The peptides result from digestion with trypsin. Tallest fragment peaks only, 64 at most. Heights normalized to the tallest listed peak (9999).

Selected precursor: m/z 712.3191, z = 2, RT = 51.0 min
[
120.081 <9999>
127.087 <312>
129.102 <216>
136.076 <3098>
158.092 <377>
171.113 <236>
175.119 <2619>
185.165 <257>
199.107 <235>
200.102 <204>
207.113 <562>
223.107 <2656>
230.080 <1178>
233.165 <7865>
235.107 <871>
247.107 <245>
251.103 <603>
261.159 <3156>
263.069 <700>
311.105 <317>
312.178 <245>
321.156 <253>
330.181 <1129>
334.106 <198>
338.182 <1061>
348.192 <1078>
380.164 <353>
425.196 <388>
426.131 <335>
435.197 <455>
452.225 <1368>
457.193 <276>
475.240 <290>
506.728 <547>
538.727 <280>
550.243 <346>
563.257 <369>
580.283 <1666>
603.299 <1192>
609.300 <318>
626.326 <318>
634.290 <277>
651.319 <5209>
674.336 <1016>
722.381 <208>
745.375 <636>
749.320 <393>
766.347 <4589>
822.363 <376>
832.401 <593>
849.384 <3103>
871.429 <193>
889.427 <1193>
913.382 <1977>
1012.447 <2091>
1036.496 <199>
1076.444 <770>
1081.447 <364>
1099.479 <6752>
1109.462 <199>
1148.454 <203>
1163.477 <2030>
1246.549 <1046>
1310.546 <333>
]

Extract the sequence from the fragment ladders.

Precursor: m/z 712.3191; charge: 2+; neutral mass: 1422.624 Da.

The y series is read from the C-terminus and starts from water plus a proton (19.018):
y1 175.119: +156.101 = R
y2 338.182: +163.063 = Y
y3 452.225: +114.043 = N
y4 580.283: +128.058 = Q
y5 651.319: +71.036 = A
y6 766.347: +115.028 = D
y7 913.382: +147.035 = M(+15.99)
y8 1076.444: +163.062 = Y
y9 1163.477: +87.033 = S
y10 1310.546: +147.069 = F
From the last y ion to the intact peptide (MH+): 113.08 = L/I

From a start of one proton (1.007), the b ions read from the N-terminal end:
b2 261.159: +260.152 = a gap that fits F + L/I (order open)
b3 348.192: +87.033 = S

Match: IFSYM[Oxidation]DAQNYR, calculated mass 1422.624 Da. Note that the steps do not separate L from I.

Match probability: 99%
Identified fragments: 120.081 [F immonium]; 233.165 [a2]; 1099.479 [y9-CH4SO]; 651.319 [y5]; 766.347 [y6]; 261.159 [b2]; 849.384 [y7-CH4SO]; 136.076 [Y immonium]; 223.107 [int(SY-CO)]; 175.119 [y1]; 1012.447 [y8-CH4SO]; 1163.477 [y9]; 913.382 [y7]; 580.283 [y4]; 452.225 [y3]; 330.181 [b3-H2O]; 348.192 [b3]; 338.182 [y2]; 1246.549 [y10-CH4SO]; 235.107 [int(FS)]; 1076.444 [y8]; 263.069 [int(M[Oxidation]D)]; 251.103 [int(SY)]; 207.113 [int(FS-CO)]; 506.728 [y8-CH4SO++]; 435.197 [y3-NH3]; 749.320 [y6-NH3]; 425.196 [y7-CH4SO++]; 158.092 [y1-NH3]; 563.257 [y4-NH3]; 426.131 [int(YM[Oxidation]D)]; 1310.546 [y10]; 311.105 [int(YM[Oxidation])]; 538.727 [y8++]; 634.290 [y5-NH3]; 457.193 [y7++]; 321.156 [y2-NH3]; 200.102 [int(AQ)]; 334.106 [int(M[Oxidation]DA)]